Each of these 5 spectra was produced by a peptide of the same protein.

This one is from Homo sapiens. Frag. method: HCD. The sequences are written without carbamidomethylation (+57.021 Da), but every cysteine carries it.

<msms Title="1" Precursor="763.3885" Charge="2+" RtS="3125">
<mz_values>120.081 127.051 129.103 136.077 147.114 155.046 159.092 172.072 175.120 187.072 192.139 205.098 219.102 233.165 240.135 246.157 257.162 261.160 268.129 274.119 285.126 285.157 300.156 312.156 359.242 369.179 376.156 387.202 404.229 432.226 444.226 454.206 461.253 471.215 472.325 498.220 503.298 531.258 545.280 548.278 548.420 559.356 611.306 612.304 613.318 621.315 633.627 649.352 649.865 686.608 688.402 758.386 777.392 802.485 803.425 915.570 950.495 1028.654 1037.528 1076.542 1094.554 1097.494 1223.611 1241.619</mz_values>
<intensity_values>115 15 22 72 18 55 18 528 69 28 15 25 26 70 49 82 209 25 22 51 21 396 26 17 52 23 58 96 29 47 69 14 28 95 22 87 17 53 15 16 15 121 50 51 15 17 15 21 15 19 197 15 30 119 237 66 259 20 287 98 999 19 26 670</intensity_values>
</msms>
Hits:
1. GNIFGSFDESLLAR | firm
What each peak is: y1 175.120, y2 246.157, y3 359.242, y4 472.325, y5 559.356, y6 688.402, y7 803.425, y8 950.495, y9 1037.528, y10 1094.554, y11 1241.619, y11^2 621.315, b2 172.072, b3 285.157, b4 432.226, y10-18 1076.542, y11-18 1223.611, y11-18^2 612.304, b2-17 155.046, b3-17 268.129, a3 257.162, a4 404.229, int(FG) 205.098, int(IF-28) 233.165, int(IF) 261.160, F immonium 120.081

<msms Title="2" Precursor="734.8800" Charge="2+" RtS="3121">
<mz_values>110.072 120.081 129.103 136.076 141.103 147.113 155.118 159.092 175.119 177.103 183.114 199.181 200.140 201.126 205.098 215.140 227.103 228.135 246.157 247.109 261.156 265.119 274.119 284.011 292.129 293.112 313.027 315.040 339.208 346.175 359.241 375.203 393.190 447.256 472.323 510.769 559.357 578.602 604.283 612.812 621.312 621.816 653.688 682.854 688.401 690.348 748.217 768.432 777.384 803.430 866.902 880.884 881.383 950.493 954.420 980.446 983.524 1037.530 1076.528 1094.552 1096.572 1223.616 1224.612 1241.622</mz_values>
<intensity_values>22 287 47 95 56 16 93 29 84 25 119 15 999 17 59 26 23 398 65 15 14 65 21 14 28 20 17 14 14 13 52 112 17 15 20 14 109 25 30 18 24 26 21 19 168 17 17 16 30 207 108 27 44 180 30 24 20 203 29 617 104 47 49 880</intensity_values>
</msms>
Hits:
1. NIFGSFDESLLAR | firm
What each peak is: y1 175.119, y2 246.157, y3 359.241, y4 472.323, y5 559.357, y6 688.401, y7 803.430, y8 950.493, y9 1037.530, y10 1094.552, y11 1241.622, y11^2 621.312, b2 228.135, b3 375.203, a2 200.140, int(FG-28) 177.103, int(SL-18) 183.114, int(SL) 201.126, int(FG) 205.098, int(FGS-18) 274.119, int(FGS) 292.129, F immonium 120.081, y11^2 iso1 621.816

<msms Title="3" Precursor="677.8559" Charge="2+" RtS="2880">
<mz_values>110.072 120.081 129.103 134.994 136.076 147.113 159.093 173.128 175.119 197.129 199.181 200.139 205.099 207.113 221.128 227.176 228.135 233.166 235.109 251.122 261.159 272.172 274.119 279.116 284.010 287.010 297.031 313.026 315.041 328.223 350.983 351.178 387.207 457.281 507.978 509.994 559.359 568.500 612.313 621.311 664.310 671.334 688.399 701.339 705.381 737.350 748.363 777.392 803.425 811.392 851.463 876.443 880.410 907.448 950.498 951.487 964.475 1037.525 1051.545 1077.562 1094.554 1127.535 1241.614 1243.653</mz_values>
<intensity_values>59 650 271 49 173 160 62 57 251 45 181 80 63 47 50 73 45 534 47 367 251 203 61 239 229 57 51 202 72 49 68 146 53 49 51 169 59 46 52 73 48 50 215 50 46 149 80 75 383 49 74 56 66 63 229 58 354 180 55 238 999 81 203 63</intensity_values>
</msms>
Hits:
1. IFGSFDESLLAR | firm
What each peak is: y1 175.119, y5 559.359, y6 688.399, y7 803.425, y8 950.498, y9 1037.525, y10 1094.554, y11 1241.614, y11^2 621.311, b2 261.159, y11-18^2 612.313, b4-18 387.207, a2 233.166, int(LL-28) 199.181, int(FG) 205.099, int(SF-28) 207.113, int(LL) 227.176, int(SF) 235.109, F immonium 120.081

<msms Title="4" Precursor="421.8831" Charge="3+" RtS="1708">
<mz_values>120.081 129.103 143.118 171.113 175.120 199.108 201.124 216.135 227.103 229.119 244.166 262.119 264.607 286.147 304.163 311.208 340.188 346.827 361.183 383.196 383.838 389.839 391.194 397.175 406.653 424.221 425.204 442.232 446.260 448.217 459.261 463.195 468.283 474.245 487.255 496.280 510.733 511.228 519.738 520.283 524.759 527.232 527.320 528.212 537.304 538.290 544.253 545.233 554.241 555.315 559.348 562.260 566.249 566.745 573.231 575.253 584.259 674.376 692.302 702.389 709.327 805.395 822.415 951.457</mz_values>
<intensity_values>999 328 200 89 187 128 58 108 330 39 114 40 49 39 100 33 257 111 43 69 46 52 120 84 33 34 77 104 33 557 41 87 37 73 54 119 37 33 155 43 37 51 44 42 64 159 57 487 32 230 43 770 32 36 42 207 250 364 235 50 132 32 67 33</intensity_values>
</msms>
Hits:
1. SKPELFNGSER | firm
What each peak is: y1 175.120, y2 304.163, y3 391.194, y4 448.217, y5 562.260, y6 709.327, y7 822.415, y8 951.457, y9^2 524.759, b2 216.135, b4 442.232, b5 555.315, b6 702.389, y5-18 544.253, y5-17 545.233, y6-17 692.302, y7-17 805.395, b2-17 199.108, b4-18 424.221, b4-17 425.204, b5-18 537.304, b5-17 538.290, a5 527.320, int(PE) 227.103, int(FN) 262.119, int(PEL) 340.188, int(KPEL) 468.283, int(PELF) 487.255, F immonium 120.081

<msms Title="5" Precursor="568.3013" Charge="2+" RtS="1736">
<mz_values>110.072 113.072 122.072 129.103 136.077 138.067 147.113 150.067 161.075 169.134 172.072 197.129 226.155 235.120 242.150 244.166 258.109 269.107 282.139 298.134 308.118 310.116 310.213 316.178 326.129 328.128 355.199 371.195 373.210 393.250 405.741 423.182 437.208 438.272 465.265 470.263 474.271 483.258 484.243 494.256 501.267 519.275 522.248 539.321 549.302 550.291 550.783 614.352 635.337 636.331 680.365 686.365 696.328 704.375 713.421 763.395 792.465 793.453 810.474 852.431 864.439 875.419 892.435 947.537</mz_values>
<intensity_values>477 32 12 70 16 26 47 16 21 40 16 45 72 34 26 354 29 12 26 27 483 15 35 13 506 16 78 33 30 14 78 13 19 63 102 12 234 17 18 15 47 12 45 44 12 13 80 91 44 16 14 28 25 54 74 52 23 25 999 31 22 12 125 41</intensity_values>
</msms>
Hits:
1. GMHPVLQEPK | firm
What each peak is: y1 147.113, y2 244.166, y3 373.210, y4 501.267, y5 614.352, y6 713.421, y7 810.474, y7^2 405.741, y8 947.537, y8^2 474.271, b3 326.129, b4 423.182, b5 522.248, b6 635.337, b7 763.395, b8 892.435, y1-18 129.103, y2-18 226.155, y3-18 355.199, y4-18 483.258, y4-17 484.243, y7-18 792.465, y7-17 793.453, y8-18^2 465.265, b3-18 308.118, a2 161.075, a3 298.134, a5 494.256, a8 864.439, int(PV-28) 169.134, int(PV) 197.129, int(HP) 235.120, int(LQ) 242.150, int(QE) 258.109, int(MH) 269.107, int(PVL) 310.213, int(LQE) 371.195, int(PVLQ) 438.272, int(VLQE) 470.263, H immonium 110.072

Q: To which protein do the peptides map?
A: POU domain, class 4, transcription factor 3 (POU4F3, Q15319).

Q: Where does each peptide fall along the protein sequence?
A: GMHPVLQEPK (11-20), GNIFGSFDESLLAR (43-56), NIFGSFDESLLAR (44-56), IFGSFDESLLAR (45-56), SKPELFNGSER (264-274).

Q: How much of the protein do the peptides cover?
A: Coverage = 35/338 residues = 10%.